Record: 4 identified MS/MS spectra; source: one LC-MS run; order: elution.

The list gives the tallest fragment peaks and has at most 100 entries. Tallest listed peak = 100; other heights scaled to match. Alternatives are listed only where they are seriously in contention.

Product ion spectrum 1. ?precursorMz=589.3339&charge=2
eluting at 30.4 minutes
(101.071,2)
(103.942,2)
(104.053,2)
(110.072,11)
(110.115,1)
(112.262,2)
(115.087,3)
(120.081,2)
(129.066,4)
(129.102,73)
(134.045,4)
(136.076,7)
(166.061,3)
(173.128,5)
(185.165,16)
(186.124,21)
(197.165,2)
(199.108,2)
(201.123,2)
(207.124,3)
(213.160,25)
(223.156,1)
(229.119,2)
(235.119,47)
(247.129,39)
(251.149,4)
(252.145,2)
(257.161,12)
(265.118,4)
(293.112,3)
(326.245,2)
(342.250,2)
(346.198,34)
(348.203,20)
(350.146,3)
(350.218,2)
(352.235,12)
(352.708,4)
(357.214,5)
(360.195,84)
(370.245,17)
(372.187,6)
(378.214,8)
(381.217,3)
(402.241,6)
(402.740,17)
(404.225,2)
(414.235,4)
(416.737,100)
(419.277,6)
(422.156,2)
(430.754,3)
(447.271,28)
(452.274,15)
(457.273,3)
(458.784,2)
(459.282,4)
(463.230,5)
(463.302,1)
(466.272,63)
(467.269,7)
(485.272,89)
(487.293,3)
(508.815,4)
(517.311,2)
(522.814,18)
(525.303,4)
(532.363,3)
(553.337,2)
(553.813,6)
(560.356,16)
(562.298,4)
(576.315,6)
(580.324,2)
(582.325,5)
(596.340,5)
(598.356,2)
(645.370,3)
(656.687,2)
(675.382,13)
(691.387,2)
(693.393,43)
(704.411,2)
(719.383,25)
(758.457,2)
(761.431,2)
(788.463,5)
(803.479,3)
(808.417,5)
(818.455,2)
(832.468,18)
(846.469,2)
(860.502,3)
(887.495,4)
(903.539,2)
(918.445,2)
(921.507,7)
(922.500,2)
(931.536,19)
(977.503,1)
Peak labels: y1 +D 134.05; y2 +L 247.13; y3 +V 346.20; y4 +L 459.28; y5 +H 596.34; y6 +P 693.39; y7 +D 808.42; y8 +L 921.51; y9 2+ +K 525.30; y10 2+ +G 553.81; b2 +AG 129.07; b3 +K 257.16; b4 +L 370.25; b5 +D 485.27; b6 +P 582.33; b7 +H 719.38; b7 2+ 360.20; b8 +L 832.47; b8 2+ 416.74; b9 +V 931.54; b9 2+ 466.27; b10 2+ +L 522.81; y2-H2O 229.12; y6-H2O 675.38; b4-H2O 352.24; a2 101.07; a4 342.25; a5 457.27; a7 691.39; a9 903.54; p-H2O 2+ 580.32; internal LV-CO 185.17; internal GK 186.12; internal PH-CO 207.12; internal LV 213.16; internal HL-CO 223.16; internal PH 235.12; internal HL 251.15; internal LVL 326.25; internal PHL 348.20; internal DPH 350.15; internal HLV 350.22; internal KLD 357.21; internal GKLD 414.24; internal PHLV 447.27; internal LDPH 463.23; internal HLVL 463.30; internal PHLVL 560.36; immonium H 110.07
Match: AGKLDPHLVLD, probability 0.99
Precursor neutral mass: 1176.653 Da
Order taken from the database: none

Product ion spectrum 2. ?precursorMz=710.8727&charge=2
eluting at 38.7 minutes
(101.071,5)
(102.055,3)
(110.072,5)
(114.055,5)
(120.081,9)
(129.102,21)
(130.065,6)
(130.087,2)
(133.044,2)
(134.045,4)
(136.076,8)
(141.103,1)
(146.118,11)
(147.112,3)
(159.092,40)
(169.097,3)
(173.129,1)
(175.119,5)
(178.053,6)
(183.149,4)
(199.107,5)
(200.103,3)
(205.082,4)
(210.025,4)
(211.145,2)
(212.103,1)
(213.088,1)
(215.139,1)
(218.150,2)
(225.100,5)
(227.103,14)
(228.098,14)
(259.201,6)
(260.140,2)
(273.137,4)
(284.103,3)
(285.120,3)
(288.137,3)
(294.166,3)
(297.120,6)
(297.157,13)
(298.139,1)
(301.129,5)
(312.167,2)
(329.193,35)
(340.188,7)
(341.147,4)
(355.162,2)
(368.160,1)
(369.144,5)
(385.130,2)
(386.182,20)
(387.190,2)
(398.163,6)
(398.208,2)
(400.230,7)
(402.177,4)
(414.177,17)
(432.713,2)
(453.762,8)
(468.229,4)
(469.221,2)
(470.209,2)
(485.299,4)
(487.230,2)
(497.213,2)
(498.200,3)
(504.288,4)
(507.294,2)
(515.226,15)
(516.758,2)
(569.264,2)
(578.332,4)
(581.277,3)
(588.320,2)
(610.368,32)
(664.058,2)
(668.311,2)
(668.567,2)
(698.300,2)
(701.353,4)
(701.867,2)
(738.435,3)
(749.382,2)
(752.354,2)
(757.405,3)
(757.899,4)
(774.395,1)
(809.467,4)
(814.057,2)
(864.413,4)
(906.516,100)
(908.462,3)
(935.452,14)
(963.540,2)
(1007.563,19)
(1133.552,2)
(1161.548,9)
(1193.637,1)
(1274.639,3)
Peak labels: y1 +R 175.12; y3 +PG 329.19; y4 +A 400.23; y6 +PL 610.37; y8 +AQ 809.47; y9 +P 906.52; y9 2+ 453.76; y10 +T 1007.56; y10 2+ 504.29; y11 +W 1193.64; b1 +[+42.0106]-A 114.06; b2 +N 228.10; b3 +W 414.18; b4 +T 515.23; y3-NH3 312.17; y11-H2O 2+ 588.32; b4-H2O 497.21; b4-NH3 498.20; a2 200.10; a3 386.18; a4 487.23; p-H2O 2+ 701.87; internal PA-CO 141.10; internal PA 169.10; internal PL-CO 183.15; internal TP 199.11; internal PL 211.15; internal WT-CO 260.14; internal NW-CO 273.14; internal WT 288.14; internal PAQ 297.16; internal NW 301.13; internal NWT 402.18; internal PAQPL 507.29; internal PAQPLA 578.33; immonium Q 101.07; immonium W 159.09
Match: [+42.0106]-ANWTPAQPLAPGR, probability 0.99
Organism: Homo sapiens
Precursor neutral mass: 1419.731 Da
Order taken from the database: A6-Q7, P8-L9, P11-G12

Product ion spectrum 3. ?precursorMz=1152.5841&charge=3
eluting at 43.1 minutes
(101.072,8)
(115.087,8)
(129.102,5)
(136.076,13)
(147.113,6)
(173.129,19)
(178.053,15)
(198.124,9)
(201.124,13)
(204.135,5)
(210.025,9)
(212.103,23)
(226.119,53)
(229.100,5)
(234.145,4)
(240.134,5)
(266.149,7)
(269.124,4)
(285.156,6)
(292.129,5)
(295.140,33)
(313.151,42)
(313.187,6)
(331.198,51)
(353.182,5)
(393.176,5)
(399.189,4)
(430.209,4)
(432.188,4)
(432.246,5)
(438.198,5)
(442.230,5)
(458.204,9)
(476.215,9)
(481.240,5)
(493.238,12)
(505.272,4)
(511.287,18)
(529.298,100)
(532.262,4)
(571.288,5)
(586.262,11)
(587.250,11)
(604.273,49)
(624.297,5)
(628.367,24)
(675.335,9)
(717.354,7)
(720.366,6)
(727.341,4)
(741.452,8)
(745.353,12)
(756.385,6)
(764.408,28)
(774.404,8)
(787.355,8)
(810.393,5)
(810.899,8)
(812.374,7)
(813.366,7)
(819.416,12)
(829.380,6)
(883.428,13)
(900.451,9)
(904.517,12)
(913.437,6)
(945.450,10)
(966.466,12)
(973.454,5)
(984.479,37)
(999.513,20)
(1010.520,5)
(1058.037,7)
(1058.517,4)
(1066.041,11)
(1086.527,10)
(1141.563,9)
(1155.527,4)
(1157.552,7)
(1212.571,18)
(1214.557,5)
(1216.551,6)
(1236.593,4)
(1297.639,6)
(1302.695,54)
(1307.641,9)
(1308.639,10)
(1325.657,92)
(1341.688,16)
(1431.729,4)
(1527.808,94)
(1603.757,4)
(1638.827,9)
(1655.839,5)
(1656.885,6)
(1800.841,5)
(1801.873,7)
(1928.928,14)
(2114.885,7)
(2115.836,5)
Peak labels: y1 +K 147.11; y2 +S 234.15; y3 +P 331.20; y4 +T 432.25; y5 +P 529.30; y6 +V 628.37; y7 +L 741.45; y8 +Y 904.52; y12 1302.70; y14 +PQ 1527.81; y14 2+ 764.41; y19 2+ 1066.04; b3 +APA 240.13; b6 +PPA 505.27; b8 +SQ 720.37; b9 +Y 883.43; b10 +T 984.48; b12 +PM 1212.57; b13 +L 1325.66; b18 1928.93; y1-H2O 129.10; y3-H2O 313.19; y5-H2O 511.29; y15-NH3 1638.83; b10-H2O 966.47; b13-H2O 1307.64; b13-NH3 1308.64; internal QP-CO 198.12; internal PN 212.10; internal QP 226.12; internal PM 229.10; internal PAP 266.15; internal QY 292.13; internal PNT-H2O 295.14; internal PNT 313.15; internal PPAS 353.18; internal QYT 393.18; internal PDSV 399.19; internal PQPD 438.20; internal PNTY 476.22; internal PPASQ 481.24; internal PNTYQ 604.27; internal PQPDSV 624.30; internal PDSVYL 675.34; immonium Q 101.07; immonium Y 136.08
Match: APAPPASQYTPMLPNTYQPQPDSVYLVPTPSK, probability 0.99
Organism: Homo sapiens
Precursor neutral mass: 3454.730 Da
Order taken from the database: A1-A3, P4-A6, S7-Q8, P11-M12, P14-Q18, P19-Q20, P21-V24

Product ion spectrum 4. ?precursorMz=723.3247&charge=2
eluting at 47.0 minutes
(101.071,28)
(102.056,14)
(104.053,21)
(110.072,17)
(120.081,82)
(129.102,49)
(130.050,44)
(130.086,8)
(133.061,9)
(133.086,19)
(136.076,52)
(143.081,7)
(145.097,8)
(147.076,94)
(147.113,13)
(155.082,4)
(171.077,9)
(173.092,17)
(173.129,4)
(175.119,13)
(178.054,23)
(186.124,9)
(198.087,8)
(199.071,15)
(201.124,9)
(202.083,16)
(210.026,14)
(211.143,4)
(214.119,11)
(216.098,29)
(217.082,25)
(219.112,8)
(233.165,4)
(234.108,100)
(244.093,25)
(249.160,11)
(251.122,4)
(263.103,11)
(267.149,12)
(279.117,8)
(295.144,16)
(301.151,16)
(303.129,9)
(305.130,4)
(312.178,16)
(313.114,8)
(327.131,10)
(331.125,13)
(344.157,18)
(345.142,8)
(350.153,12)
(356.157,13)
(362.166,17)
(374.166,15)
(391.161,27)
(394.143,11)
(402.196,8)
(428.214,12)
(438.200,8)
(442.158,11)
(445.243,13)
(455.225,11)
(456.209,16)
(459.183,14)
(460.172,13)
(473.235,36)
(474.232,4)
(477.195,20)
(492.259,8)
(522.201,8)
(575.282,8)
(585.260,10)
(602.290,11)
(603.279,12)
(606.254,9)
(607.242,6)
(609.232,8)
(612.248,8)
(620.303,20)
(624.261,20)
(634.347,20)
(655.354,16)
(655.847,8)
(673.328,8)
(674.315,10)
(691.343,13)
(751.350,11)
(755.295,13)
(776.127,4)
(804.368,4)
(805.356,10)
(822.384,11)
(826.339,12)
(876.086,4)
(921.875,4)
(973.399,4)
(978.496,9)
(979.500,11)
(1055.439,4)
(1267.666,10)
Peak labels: y1 +Q 147.08; y2 +S 234.11; y3 +Q 362.17; y4 +D 477.20; y5 +F 624.26; y6 +M 755.30; y7 +A 826.34; y8 +F 973.40; b2 +AT 173.09; b4 +SN 374.17; b5 +V 473.24; b6 +F 620.30; b7 +A 691.34; b8 +M 822.38; y1-NH3 130.05; y2-H2O 216.10; y2-NH3 217.08; y3-H2O 344.16; y3-NH3 345.14; y4-H2O 459.18; y4-NH3 460.17; y5-H2O 606.25; y5-NH3 607.24; y9-NH3 1055.44; b2-H2O 155.08; b4-H2O 356.16; b5-H2O 455.23; b5-NH3 456.21; b6-H2O 602.29; b6-NH3 603.28; b7-H2O 673.33; b7-NH3 674.32; b8-H2O 804.37; b8-NH3 805.36; a2 145.10; a5 445.24; internal NV-CO 186.12; internal SN 202.08; internal NV 214.12; internal FA 219.11; internal DQ 244.09; internal MF-CO 251.12; internal FD 263.10; internal MF 279.12; internal SNV 301.15; internal TSN 303.13; internal DQS-H2O 313.11; internal DQS 331.13; internal FAM 350.15; internal FDQ 391.16; internal MFD 394.14; internal TSNV 402.20; internal MFDQ 522.20; immonium Q 101.07; immonium M 104.05; immonium F 120.08
Match: ATSNVFAMFDQSQ, probability 0.99
Precursor neutral mass: 1444.635 Da
Order taken from the database: A1-T2, S3-N4

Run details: The sample analysed here came from Homo sapiens. Conditions of this sample: strain: HUVEC; material: endothelial cell lysate immunoprecipitate; treatment: VEGF; time: 60 min; method: nanoLC-MS/MS Q Exactive, label-free DDA. The fragmentation method was HCD.